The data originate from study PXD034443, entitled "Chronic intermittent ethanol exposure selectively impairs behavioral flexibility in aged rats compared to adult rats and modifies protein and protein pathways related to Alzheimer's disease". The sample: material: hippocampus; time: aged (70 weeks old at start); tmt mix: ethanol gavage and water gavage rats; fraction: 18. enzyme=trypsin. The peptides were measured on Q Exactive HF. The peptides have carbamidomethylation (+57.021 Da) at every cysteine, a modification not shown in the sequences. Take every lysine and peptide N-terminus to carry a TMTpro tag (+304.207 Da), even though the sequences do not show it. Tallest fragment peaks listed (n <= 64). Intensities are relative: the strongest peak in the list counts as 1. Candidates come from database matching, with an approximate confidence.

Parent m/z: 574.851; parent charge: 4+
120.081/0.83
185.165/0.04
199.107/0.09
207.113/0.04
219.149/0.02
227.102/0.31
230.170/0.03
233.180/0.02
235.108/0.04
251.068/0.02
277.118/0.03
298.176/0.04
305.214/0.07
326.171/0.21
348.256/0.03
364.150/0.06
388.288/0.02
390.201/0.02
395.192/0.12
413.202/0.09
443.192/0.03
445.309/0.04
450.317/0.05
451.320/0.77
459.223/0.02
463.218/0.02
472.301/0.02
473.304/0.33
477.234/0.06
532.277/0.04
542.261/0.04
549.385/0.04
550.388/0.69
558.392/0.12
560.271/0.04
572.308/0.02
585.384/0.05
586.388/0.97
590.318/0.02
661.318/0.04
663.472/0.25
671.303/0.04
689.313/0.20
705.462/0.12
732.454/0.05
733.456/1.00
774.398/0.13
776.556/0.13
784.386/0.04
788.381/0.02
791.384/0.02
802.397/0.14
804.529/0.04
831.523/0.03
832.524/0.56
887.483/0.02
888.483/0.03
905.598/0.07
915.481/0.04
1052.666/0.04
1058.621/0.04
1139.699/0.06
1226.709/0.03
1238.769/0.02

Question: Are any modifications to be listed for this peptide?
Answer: None to report.

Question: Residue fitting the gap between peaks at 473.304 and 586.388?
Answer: With a residue mass of 113.084, leucine or isoleucine (L/I) matches the gap of 113.084.

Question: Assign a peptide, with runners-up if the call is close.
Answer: {"PALFVPEVSFELLVK": "99%"}

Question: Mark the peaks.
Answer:
mz,ion
451.320,y1
550.388,y2
663.472,y3
776.556,y4
905.598,y5
1052.666,y6
1139.699,y7
1238.769,y8
473.304,b2
586.388,b3
733.456,b4
832.524,b5
1058.621,b7
1226.709,b9-H2O
445.309,a2
558.392,a3
705.462,a4
804.529,a5
199.107,int. PE-CO
207.113,int. SF-CO
227.102,int. PE
235.108,int. SF
277.118,int. FE
326.171,int. VPE
364.150,int. SFE
390.201,int. FEL
413.202,int. PEVS
463.218,int. EVSF
477.234,int. SFEL
560.271,int. PEVSF
689.313,int. PEVSFE
120.081,imm(F)
305.214,whole tag

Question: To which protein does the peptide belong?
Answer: Dynamin-1-like protein (Dnm1l, O35303), residues 417 to 431.

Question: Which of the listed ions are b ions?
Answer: b2, b3, b4, b5 and b7.

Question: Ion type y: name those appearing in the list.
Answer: y1, y2, y3, y4, y5, y6, y7 and y8.